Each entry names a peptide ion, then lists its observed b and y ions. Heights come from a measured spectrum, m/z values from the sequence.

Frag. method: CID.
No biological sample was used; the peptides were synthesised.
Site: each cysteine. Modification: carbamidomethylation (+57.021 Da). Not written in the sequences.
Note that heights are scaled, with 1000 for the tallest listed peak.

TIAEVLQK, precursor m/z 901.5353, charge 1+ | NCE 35
275.171=125 [y2]
286.176=62 [b3]
388.255=938 [y3]
415.219=391 [b4]
487.324=875 [y4]
514.287=734 [b5]
616.366=406 [y5]
627.371=500 [b6]
687.404=1000 [y6]
755.430=312 [b7]
800.488=31 [y7]

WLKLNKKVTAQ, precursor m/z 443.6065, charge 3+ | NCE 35
147.076=247 [y1]
218.114=41 [y2]
271.178=41 [b4²⁺]
273.666=27 [y5²⁺]
300.171=68 [b2]
319.161=41 [y3]
328.200=41 [b5²⁺]
337.713=41 [y6²⁺]
392.247=41 [b6²⁺]
394.735=192 [y7²⁺]
418.230=41 [y4]
451.277=137 [y8²⁺]
456.295=27 [b7²⁺]
505.829=329 [b8²⁺]
515.324=452 [y9²⁺]
541.350=192 [b4]
546.325=110 [y5]
556.353=137 [b9²⁺]
571.866=548 [y10²⁺]
591.872=1000 [b10²⁺]
655.393=41 [b5]
674.420=14 [y6]

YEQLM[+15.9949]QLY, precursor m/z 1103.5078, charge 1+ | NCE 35
421.172=30 [b3]
534.256=30 [b4]
570.259=60 [y4]
681.291=120 [b5]
683.343=30 [y5]
809.350=210 [b6]
811.402=100 [y6]
922.434=1000 [b7]

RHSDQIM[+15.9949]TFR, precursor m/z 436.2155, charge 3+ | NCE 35
147.587=30 [b2²⁺]
175.119=50 [y1]
191.103=20 [b3²⁺]
212.121=10 [y3²⁺]
248.617=380 [b4²⁺]
285.639=100 [y4²⁺]
294.167=120 [b2]
312.646=690 [b5²⁺]
322.187=90 [y2]
342.181=300 [y5²⁺]
369.188=570 [b6²⁺]
381.199=40 [b3]
406.210=80 [y6²⁺]
423.235=450 [y3]
442.706=40 [b7²⁺]
463.724=30 [y7²⁺]
493.230=50 [b8²⁺]
496.226=190 [b4]
507.240=80 [y8²⁺]
566.764=20 [b9²⁺]
570.270=1000 [y4]
575.769=10 [y9²⁺]
624.285=610 [b5]
683.354=200 [y5]
737.369=110 [b6]
811.413=70 [y6]

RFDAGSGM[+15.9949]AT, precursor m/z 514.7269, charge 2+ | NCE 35
191.103=80 [y2]
304.177=20 [b2]
338.138=20 [y3]
395.159=40 [y4]
419.204=280 [b3]
455.198=1000 [b9²⁺]
482.192=140 [y5]
490.241=70 [b4]
539.213=50 [y6]
547.262=40 [b5]
610.250=50 [y7]
634.294=100 [b6]
691.316=50 [b7]
725.277=20 [y8]
838.351=350 [b8]
909.388=230 [b9]

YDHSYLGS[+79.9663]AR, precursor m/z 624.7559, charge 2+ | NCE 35
175.119=10 [y1]
246.156=220 [y2]
279.098=30 [b2]
373.665=80 [y6²⁺]
390.172=20 [b6²⁺]
413.154=60 [y3]
416.156=300 [b3]
417.181=90 [y7²⁺]
418.682=30 [b7²⁺]
470.176=140 [y4]
485.711=1000 [y8²⁺]
502.181=10 [b8²⁺]
503.188=260 [b4]
537.700=40 [b9²⁺]
543.224=190 [y9²⁺]
583.260=260 [y5]
666.252=220 [b5]
746.323=200 [y6]
779.336=350 [b6]
833.355=240 [y7]
836.357=90 [b7]
970.414=40 [y8]
1003.356=30 [b8]
1074.393=60 [b9]
1085.441=20 [y9]

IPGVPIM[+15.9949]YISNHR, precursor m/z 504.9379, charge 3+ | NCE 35
211.144=61 [b2]
367.234=91 [b4]
426.221=30 [y3]
468.721=91 [y7²⁺]
513.253=151 [y4]
573.790=606 [y9²⁺]
577.371=61 [b6]
626.337=61 [y5]
651.835=818 [y11²⁺]
700.361=1000 [y12²⁺]
724.406=61 [b7]
789.400=61 [y6]
887.470=61 [b8]

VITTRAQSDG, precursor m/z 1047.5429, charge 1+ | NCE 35
571.356=40 [b5]
633.295=10 [y6]
642.393=10 [b6]
770.452=10 [b7]
857.484=20 [b8]
972.511=1000 [b9]

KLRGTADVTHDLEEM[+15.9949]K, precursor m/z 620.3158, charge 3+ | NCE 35
212.099=30 [y3²⁺]
228.158=20 [b4²⁺]
242.186=30 [b2]
276.620=50 [y4²⁺]
294.148=200 [y2]
333.162=50 [y5²⁺]
371.714=100 [b7²⁺]
398.287=50 [b3]
421.248=100 [b8²⁺]
423.191=80 [y3]
455.309=20 [b4]
459.205=370 [y7²⁺]
471.772=110 [b9²⁺]
509.729=220 [y8²⁺]
540.301=280 [b10²⁺]
552.233=80 [y4]
556.357=210 [b5]
559.263=650 [y9²⁺]
597.815=560 [b11²⁺]
627.394=20 [b6]
652.295=40 [y11²⁺]
654.357=180 [b12²⁺]
665.317=160 [y5]
702.819=10 [y12²⁺]
718.878=370 [b13²⁺]
731.330=20 [y13²⁺]
742.421=610 [b7]
780.344=370 [y6]
783.400=1000 [b14²⁺]
809.380=80 [y14²⁺]
841.489=190 [b8]
856.917=370 [b15²⁺]
865.923=110 [y15²⁺]
917.403=230 [y7]
942.537=130 [b9]
1018.451=40 [y8]